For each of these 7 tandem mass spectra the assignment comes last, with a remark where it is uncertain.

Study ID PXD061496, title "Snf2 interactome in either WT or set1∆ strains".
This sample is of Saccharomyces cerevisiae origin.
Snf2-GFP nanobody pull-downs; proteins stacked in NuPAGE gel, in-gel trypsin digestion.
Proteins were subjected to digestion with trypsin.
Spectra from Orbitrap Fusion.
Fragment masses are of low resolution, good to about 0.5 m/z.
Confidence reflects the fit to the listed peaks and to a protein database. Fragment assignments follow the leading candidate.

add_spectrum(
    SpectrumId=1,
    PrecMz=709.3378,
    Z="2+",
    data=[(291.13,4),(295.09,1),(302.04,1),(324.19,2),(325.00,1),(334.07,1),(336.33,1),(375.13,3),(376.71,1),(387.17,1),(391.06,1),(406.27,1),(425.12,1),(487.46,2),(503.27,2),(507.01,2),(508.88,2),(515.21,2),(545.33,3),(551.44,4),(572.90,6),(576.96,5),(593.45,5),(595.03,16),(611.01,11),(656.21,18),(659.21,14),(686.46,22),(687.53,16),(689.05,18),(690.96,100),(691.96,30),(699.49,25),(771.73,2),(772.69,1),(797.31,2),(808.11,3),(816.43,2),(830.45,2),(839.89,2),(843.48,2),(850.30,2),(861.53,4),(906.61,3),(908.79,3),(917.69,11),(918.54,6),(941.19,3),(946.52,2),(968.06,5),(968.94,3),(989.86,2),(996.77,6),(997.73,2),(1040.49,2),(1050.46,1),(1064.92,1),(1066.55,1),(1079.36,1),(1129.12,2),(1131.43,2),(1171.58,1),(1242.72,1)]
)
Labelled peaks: none made
Peptide: none found
Neutral mass: 1416.661 Da

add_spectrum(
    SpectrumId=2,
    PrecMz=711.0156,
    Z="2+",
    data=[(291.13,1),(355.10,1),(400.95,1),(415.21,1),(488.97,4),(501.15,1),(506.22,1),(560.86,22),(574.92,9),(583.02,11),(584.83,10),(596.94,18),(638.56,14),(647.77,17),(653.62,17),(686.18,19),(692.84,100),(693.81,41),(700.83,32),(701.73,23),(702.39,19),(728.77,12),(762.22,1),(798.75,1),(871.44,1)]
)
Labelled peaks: none made
Peptide: unassigned
Neutral mass: 1420.017 Da

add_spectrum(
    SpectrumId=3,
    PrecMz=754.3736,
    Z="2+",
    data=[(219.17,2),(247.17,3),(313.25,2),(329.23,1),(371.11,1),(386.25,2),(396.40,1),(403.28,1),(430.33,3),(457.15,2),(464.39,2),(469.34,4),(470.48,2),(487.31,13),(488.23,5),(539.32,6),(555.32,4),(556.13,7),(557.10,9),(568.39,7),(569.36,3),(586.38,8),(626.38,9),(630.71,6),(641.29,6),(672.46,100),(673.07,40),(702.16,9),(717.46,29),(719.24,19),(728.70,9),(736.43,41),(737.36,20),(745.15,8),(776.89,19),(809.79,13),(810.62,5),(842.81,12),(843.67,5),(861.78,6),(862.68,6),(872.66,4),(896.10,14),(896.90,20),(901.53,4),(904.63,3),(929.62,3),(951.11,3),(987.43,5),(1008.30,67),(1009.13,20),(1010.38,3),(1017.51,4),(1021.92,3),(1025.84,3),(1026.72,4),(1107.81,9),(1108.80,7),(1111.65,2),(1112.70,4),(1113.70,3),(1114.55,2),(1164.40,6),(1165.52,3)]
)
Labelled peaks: none made
Peptide: no reliable match
Neutral mass: 1506.733 Da

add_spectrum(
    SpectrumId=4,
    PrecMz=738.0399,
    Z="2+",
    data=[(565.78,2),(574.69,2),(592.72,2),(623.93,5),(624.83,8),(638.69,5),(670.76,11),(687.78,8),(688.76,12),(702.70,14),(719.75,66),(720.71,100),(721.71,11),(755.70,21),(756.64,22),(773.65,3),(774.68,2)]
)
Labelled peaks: none made
Peptide: no peptide assigned
Neutral mass: 1474.065 Da

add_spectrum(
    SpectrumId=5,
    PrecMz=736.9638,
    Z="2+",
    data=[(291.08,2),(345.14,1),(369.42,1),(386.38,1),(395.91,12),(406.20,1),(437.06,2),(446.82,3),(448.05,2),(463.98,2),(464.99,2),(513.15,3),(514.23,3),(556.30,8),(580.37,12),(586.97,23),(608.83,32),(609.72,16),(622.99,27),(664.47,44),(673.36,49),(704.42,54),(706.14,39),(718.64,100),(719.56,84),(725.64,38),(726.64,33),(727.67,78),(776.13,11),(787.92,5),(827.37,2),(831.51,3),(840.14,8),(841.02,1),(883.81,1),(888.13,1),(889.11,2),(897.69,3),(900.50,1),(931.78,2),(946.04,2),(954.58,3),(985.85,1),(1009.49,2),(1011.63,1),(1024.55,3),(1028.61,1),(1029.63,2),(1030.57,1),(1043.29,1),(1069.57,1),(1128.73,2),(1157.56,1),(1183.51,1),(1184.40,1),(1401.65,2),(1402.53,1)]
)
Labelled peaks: none made
Peptide: no confident match
Neutral mass: 1471.913 Da

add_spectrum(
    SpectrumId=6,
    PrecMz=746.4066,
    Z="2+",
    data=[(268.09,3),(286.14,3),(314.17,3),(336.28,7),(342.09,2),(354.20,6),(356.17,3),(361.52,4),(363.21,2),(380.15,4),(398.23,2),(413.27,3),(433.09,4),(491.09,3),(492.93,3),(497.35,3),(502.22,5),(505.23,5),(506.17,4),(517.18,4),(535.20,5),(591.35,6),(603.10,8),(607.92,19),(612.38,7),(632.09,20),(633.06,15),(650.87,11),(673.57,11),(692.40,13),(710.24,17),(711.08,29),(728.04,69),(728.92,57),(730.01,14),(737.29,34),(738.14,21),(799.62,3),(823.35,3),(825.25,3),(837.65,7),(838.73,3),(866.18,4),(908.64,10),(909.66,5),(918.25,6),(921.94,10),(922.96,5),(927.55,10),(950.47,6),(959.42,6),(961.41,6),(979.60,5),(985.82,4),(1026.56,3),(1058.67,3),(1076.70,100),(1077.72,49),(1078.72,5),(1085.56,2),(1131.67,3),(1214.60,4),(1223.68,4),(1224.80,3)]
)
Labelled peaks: none made
Peptide: unidentified
Neutral mass: 1490.799 Da

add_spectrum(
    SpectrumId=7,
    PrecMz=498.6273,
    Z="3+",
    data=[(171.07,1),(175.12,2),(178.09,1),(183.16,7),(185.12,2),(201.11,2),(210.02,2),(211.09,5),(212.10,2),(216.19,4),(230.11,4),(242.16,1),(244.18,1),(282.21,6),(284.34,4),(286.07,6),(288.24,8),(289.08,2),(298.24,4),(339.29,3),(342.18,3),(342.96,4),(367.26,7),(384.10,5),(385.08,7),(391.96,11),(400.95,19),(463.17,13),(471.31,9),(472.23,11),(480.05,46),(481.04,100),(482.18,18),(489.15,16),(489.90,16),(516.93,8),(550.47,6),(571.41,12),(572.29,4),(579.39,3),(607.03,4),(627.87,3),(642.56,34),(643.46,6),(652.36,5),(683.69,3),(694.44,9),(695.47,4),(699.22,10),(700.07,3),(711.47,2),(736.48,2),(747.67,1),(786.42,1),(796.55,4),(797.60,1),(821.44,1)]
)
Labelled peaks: 175.12: y1 +R, 288.24: y2 +I, 472.23: y8++, 550.47: y9++ +R, 607.03: y10++ +I, 282.21: b3 +[Gln->pyro-Glu]-QGI, 652.36: b6 +IRT, 516.93: b10-H2O++
Peptide: [Gln->pyro-Glu]-QGIIRTNVANRIR
Conf.: 70%
Neutral mass: 1492.860 Da